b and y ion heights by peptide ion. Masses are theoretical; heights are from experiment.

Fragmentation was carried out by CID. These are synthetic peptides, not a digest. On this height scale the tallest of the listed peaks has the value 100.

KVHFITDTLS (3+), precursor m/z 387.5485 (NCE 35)
```
m/z 110.071, intensità 1 <imm H>
m/z 183.118, intensità 1 <b3++>
m/z 219.134, intensità 1 <y2>
m/z 228.171, intensità 1 <b2>
m/z 256.653, intensità 1 <b4++>
m/z 313.195, intensità 7 <b5++>
m/z 363.719, intensità 1 <b6++>
m/z 365.230, intensità 3 <b3>
m/z 421.232, intensità 9 <b7++>
m/z 435.209, intensità 1 <y4>
m/z 467.237, intensità 1 <y8++>
m/z 471.756, intensità 1 <b8++>
m/z 512.298, intensità 1 <b4>
m/z 516.772, intensità 2 <y9++>
m/z 528.298, intensità 100 <b9++>
m/z 536.256, intensità 1 <y5>
m/z 625.382, intensità 1 <b5>
m/z 649.340, intensità 1 <y6>
m/z 726.430, intensità 1 <b6>
m/z 796.409, intensità 1 <y7>
m/z 841.457, intensità 1 <b7>
m/z 942.504, intensità 1 <b8>
m/z 1055.588, intensità 1 <b9>
```

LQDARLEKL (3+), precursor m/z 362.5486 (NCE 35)
```
m/z 132.102, intensità 2 <y1>
m/z 195.123, intensità 1 <y3++>
m/z 242.150, intensità 17 <b2>
m/z 251.665, intensità 1 <y4++>
m/z 260.197, intensità 2 <y2>
m/z 292.661, intensità 1 <b5++>
m/z 329.716, intensità 1 <y5++>
m/z 349.203, intensità 1 <b6++>
m/z 357.177, intensità 44 <b3>
m/z 365.235, intensità 3 <y6++>
m/z 389.239, intensità 1 <y3>
m/z 413.725, intensità 3 <b7++>
m/z 422.748, intensità 100 <y7++>
m/z 428.214, intensità 1 <b4>
m/z 486.777, intensità 54 <y8++>
m/z 502.324, intensità 1 <y4>
m/z 584.315, intensità 1 <b5>
m/z 658.425, intensità 1 <y5>
m/z 697.399, intensità 1 <b6>
m/z 729.462, intensità 1 <y6>
m/z 826.442, intensità 1 <b7>
m/z 844.489, intensità 1 <y7>
```

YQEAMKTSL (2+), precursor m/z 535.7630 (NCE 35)
```
m/z 219.134, intensità 4 <y2>
m/z 290.162, intensità 1 <y5++>
m/z 292.129, intensità 44 <b2>
m/z 320.182, intensità 3 <y3>
m/z 325.681, intensità 1 <y6++>
m/z 376.176, intensità 1 <b6++>
m/z 390.202, intensità 1 <y7++>
m/z 421.172, intensità 15 <b3>
m/z 426.700, intensità 1 <b7++>
m/z 448.277, intensità 15 <y4>
m/z 454.231, intensità 5 <y8++>
m/z 470.216, intensità 8 <b8++>
m/z 492.209, intensità 8 <b4>
m/z 579.317, intensità 15 <y5>
m/z 623.249, intensità 11 <b5>
m/z 650.354, intensità 30 <y6>
m/z 751.344, intensità 4 <b6>
m/z 779.397, intensità 100 <y7>
m/z 852.392, intensità 8 <b7>
m/z 907.455, intensità 1 <y8>
m/z 939.424, intensità 7 <b8>
```

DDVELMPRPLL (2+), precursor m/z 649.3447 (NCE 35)
```
m/z 231.061, intensità 3 <b2>
m/z 245.186, intensità 9 <y2>
m/z 298.200, intensità 5 <y5++>
m/z 330.130, intensità 7 <b3>
m/z 342.239, intensità 11 <y3>
m/z 420.262, intensità 2 <y7++>
m/z 459.172, intensità 7 <b4>
m/z 478.729, intensità 5 <b8++>
m/z 498.340, intensità 7 <y4>
m/z 527.255, intensità 22 <b9++>
m/z 534.318, intensità 14 <y9++>
m/z 572.256, intensità 25 <b5>
m/z 583.797, intensità 92 <b10++>
m/z 591.831, intensità 20 <y10++>
m/z 595.393, intensità 100 <y5>
m/z 703.297, intensità 56 <b6>
m/z 726.433, intensità 35 <y6>
m/z 800.349, intensità 4 <b7>
m/z 839.517, intensità 11 <y7>
m/z 956.451, intensità 9 <b8>
m/z 968.560, intensità 11 <y8>
m/z 1053.503, intensità 10 <b9>
m/z 1067.628, intensità 3 <y9>
m/z 1166.587, intensità 5 <b10>
m/z 1182.655, intensità 1 <y10>
```

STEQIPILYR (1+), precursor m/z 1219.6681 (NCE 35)
```
m/z 338.182, intensità 1 <y2>
m/z 446.188, intensità 3 <b4>
m/z 451.266, intensità 4 <y3>
m/z 559.272, intensità 5 <b5>
m/z 564.350, intensità 1 <y4>
m/z 656.325, intensità 7 <b6>
m/z 661.403, intensità 35 <y5>
m/z 769.409, intensità 10 <b7>
m/z 774.487, intensità 19 <y6>
m/z 882.493, intensità 7 <b8>
m/z 902.546, intensità 100 <y7>
m/z 1031.588, intensità 10 <y8>
m/z 1045.556, intensità 5 <b9>
```

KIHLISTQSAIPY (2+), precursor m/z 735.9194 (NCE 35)
```
m/z 242.186, intensità 1 <b2>
m/z 279.134, intensità 37 <y2>
m/z 346.726, intensità 1 <b6++>
m/z 379.245, intensità 1 <b3>
m/z 392.218, intensità 2 <y3>
m/z 397.250, intensità 1 <b7++>
m/z 461.279, intensità 1 <b8++>
m/z 463.255, intensità 1 <y4>
m/z 492.329, intensità 1 <b4>
m/z 504.795, intensità 1 <b9++>
m/z 540.314, intensità 8 <b10++>
m/z 550.287, intensità 1 <y5>
m/z 596.856, intensità 30 <b11++>
m/z 605.413, intensità 7 <b5>
m/z 645.382, intensità 8 <b12++>
m/z 678.346, intensità 1 <y6>
m/z 692.445, intensità 1 <b6>
m/z 779.393, intensità 1 <y7>
m/z 793.493, intensità 1 <b7>
m/z 866.425, intensità 1 <y8>
m/z 921.552, intensità 1 <b8>
m/z 979.509, intensità 1 <y9>
m/z 1008.584, intensità 1 <b9>
m/z 1079.621, intensità 4 <b10>
m/z 1092.594, intensità 1 <y10>
m/z 1192.705, intensità 100 <b11>
m/z 1229.652, intensità 1 <y11>
m/z 1289.758, intensità 1 <b12>
m/z 1342.737, intensità 1 <y12>
```

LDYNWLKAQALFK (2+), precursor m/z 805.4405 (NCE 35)
```
m/z 229.118, intensità 1 <b2>
m/z 294.181, intensità 6 <y2>
m/z 339.203, intensità 1 <y6++>
m/z 392.182, intensità 1 <b3>
m/z 403.250, intensità 1 <y7++>
m/z 407.265, intensità 3 <y3>
m/z 459.792, intensità 1 <y8++>
m/z 467.245, intensità 1 <b7++>
m/z 478.302, intensità 6 <y4>
m/z 502.764, intensità 1 <b8++>
m/z 506.225, intensità 2 <b4>
m/z 552.832, intensità 4 <y9++>
m/z 602.311, intensità 1 <b10++>
m/z 606.361, intensità 5 <y5>
m/z 609.853, intensità 7 <y10++>
m/z 677.398, intensità 25 <y6>
m/z 691.385, intensità 100 <y11++>
m/z 732.388, intensità 1 <b12++>
m/z 748.898, intensità 7 <y12++>
m/z 805.388, intensità 1 <b6>
m/z 805.493, intensità 1 <y7>
m/z 918.577, intensità 23 <y8>
m/z 933.483, intensità 1 <b7>
m/z 1004.520, intensità 4 <b8>
m/z 1104.656, intensità 12 <y9>
m/z 1132.579, intensità 3 <b9>
m/z 1203.616, intensità 4 <b10>
m/z 1218.699, intensità 4 <y10>
m/z 1316.700, intensità 7 <b11>
m/z 1381.763, intensità 1 <y11>
m/z 1463.768, intensità 4 <b12>
m/z 1496.790, intensità 1 <y12>
```

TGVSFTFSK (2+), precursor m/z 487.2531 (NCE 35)
```
m/z 147.113, intensità 1 <y1>
m/z 159.076, intensità 8 <b2>
m/z 234.145, intensità 3 <y2>
m/z 258.145, intensità 20 <b3>
m/z 315.168, intensità 1 <y5++>
m/z 345.177, intensità 6 <b4>
m/z 358.684, intensità 1 <y6++>
m/z 381.213, intensità 4 <y3>
m/z 408.219, intensità 12 <y7++>
m/z 436.729, intensità 1 <y8++>
m/z 482.261, intensità 6 <y4>
m/z 492.245, intensità 1 <b5>
m/z 593.293, intensità 1 <b6>
m/z 629.329, intensità 19 <y5>
m/z 716.361, intensità 100 <y6>
m/z 740.361, intensità 1 <b7>
m/z 815.430, intensità 22 <y7>
m/z 827.393, intensità 1 <b8>
m/z 872.451, intensità 5 <y8>
```

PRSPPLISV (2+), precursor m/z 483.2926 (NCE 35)
```
m/z 205.118, intensità 48 <y2>
m/z 254.161, intensità 3 <b2>
m/z 268.153, intensità 1 <b5++>
m/z 318.202, intensità 9 <y3>
m/z 324.695, intensità 3 <b6++>
m/z 341.193, intensità 2 <b3>
m/z 381.237, intensità 36 <b7++>
m/z 424.753, intensità 86 <b8++>
m/z 431.286, intensità 2 <y4>
m/z 438.246, intensità 3 <b4>
m/z 528.339, intensità 1 <y5>
m/z 535.299, intensità 1 <b5>
m/z 625.392, intensità 2 <y6>
m/z 648.383, intensità 35 <b6>
m/z 712.424, intensità 3 <y7>
m/z 761.467, intensità 100 <b7>
m/z 848.499, intensità 8 <b8>
```

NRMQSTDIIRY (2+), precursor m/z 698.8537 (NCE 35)
```
m/z 271.151, intensità 4 <b2>
m/z 309.145, intensità 1 <b5++>
m/z 338.182, intensità 4 <y2>
m/z 340.192, intensità 1 <y5++>
m/z 402.192, intensità 3 <b3>
m/z 417.182, intensità 2 <b7++>
m/z 434.232, intensità 2 <y7++>
m/z 451.266, intensità 4 <y3>
m/z 473.724, intensità 1 <b8++>
m/z 498.261, intensità 1 <y8++>
m/z 530.250, intensità 4 <b4>
m/z 530.266, intensità 4 <b9++>
m/z 564.350, intensità 98 <y4>
m/z 608.317, intensità 24 <b10++>
m/z 617.282, intensità 90 <b5>
m/z 641.832, intensità 4 <y10++>
m/z 679.377, intensità 3 <y5>
m/z 718.330, intensità 2 <b6>
m/z 780.425, intensità 3 <y6>
m/z 833.357, intensità 100 <b7>
m/z 867.457, intensità 11 <y7>
m/z 946.441, intensità 16 <b8>
m/z 995.516, intensità 7 <y8>
m/z 1059.525, intensità 11 <b9>
m/z 1126.556, intensità 16 <y9>
```

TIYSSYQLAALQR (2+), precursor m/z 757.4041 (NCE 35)
```
m/z 215.139, intensità 1 <b2>
m/z 303.178, intensità 18 <y2>
m/z 378.202, intensità 7 <b3>
m/z 400.243, intensità 8 <y7++>
m/z 416.262, intensità 42 <y3>
m/z 465.234, intensità 5 <b4>
m/z 481.775, intensità 1 <y8++>
m/z 487.299, intensità 100 <y4>
m/z 525.291, intensità 2 <y9++>
m/z 552.266, intensità 3 <b5>
m/z 558.336, intensità 56 <y5>
m/z 650.338, intensità 86 <y11++>
m/z 671.420, intensità 34 <y6>
m/z 706.880, intensità 3 <y12++>
m/z 715.330, intensità 11 <b6>
m/z 799.478, intensità 27 <y7>
m/z 843.388, intensità 10 <b7>
m/z 956.472, intensità 23 <b8>
m/z 962.542, intensità 21 <y8>
m/z 1027.510, intensità 43 <b9>
m/z 1049.574, intensità 15 <y9>
m/z 1098.547, intensità 29 <b10>
m/z 1136.606, intensità 24 <y10>
m/z 1211.631, intensità 26 <b11>
m/z 1299.669, intensità 27 <y11>
m/z 1339.689, intensità 8 <b12>
```

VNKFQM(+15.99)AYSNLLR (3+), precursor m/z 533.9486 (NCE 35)
```
m/z 175.119, intensità 3 <y1>
m/z 201.147, intensità 1 <y3++>
m/z 214.119, intensità 6 <b2>
m/z 245.145, intensità 1 <b4++>
m/z 258.169, intensità 1 <y4++>
m/z 288.203, intensità 7 <y2>
m/z 301.685, intensità 2 <y5++>
m/z 309.174, intensità 1 <b5++>
m/z 342.214, intensità 5 <b3>
m/z 383.216, intensità 10 <y6++>
m/z 401.287, intensità 9 <y3>
m/z 418.210, intensità 8 <b7++>
m/z 418.735, intensità 5 <y7++>
m/z 489.282, intensità 3 <b4>
m/z 492.253, intensità 16 <y8++>
m/z 515.330, intensità 17 <y4>
m/z 543.258, intensità 4 <b9++>
m/z 556.282, intensità 3 <y9++>
m/z 600.279, intensità 4 <b10++>
m/z 602.362, intensità 68 <y5>
m/z 617.341, intensità 6 <b5>
m/z 629.816, intensità 18 <y10++>
m/z 656.821, intensità 5 <b11++>
m/z 693.864, intensità 78 <y11++>
m/z 713.363, intensità 5 <b12++>
m/z 750.885, intensità 100 <y12++>
m/z 764.376, intensità 3 <b6>
m/z 765.425, intensità 29 <y6>
m/z 835.413, intensità 6 <b7>
m/z 836.462, intensità 12 <y7>
m/z 983.498, intensità 2 <y8>
m/z 998.476, intensità 2 <b8>
m/z 1085.508, intensità 1 <b9>
m/z 1111.556, intensità 1 <y9>
m/z 1199.551, intensità 1 <b10>
m/z 1258.625, intensità 1 <y10>
m/z 1312.635, intensità 1 <b11>
```

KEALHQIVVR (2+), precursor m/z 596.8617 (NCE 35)
```
m/z 175.119, intensità 6 <y1>
m/z 258.145, intensità 12 <b2>
m/z 274.187, intensità 8 <y2>
m/z 290.166, intensità 1 <b5++>
m/z 329.182, intensità 4 <b3>
m/z 354.195, intensità 2 <b6++>
m/z 373.256, intensità 14 <y3>
m/z 376.232, intensità 22 <y6++>
m/z 432.774, intensità 6 <y7++>
m/z 442.266, intensità 16 <b4>
m/z 460.272, intensità 3 <b8++>
m/z 468.293, intensità 31 <y8++>
m/z 486.340, intensità 27 <y4>
m/z 509.806, intensità 6 <b9++>
m/z 532.814, intensità 77 <y9++>
m/z 579.325, intensità 56 <b5>
m/z 614.398, intensità 51 <y5>
m/z 707.383, intensità 8 <b6>
m/z 751.457, intensità 100 <y6>
m/z 820.468, intensità 9 <b7>
m/z 864.541, intensità 27 <y7>
m/z 919.536, intensità 11 <b8>
m/z 935.578, intensità 52 <y8>
m/z 1018.604, intensità 18 <b9>
m/z 1064.621, intensità 21 <y9>
```

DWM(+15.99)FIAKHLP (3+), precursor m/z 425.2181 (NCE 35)
```
m/z 229.155, intensità 4 <y2>
m/z 283.176, intensità 3 <y5++>
m/z 302.114, intensità 11 <b2>
m/z 366.214, intensità 2 <y3>
m/z 413.253, intensità 67 <y7++>
m/z 449.149, intensità 2 <b3>
m/z 454.720, intensità 3 <b7++>
m/z 486.770, intensità 100 <y8++>
m/z 494.309, intensità 1 <y4>
m/z 523.250, intensità 7 <b8++>
m/z 565.346, intensità 10 <y5>
m/z 579.792, intensità 35 <b9++>
m/z 579.810, intensità 35 <y9++>
m/z 596.217, intensità 1 <b4>
m/z 678.430, intensità 1 <y6>
m/z 709.301, intensità 2 <b5>
m/z 780.339, intensità 1 <b6>
m/z 825.498, intensità 1 <y7>
m/z 972.534, intensità 1 <y8>
m/z 1045.492, intensità 1 <b8>
```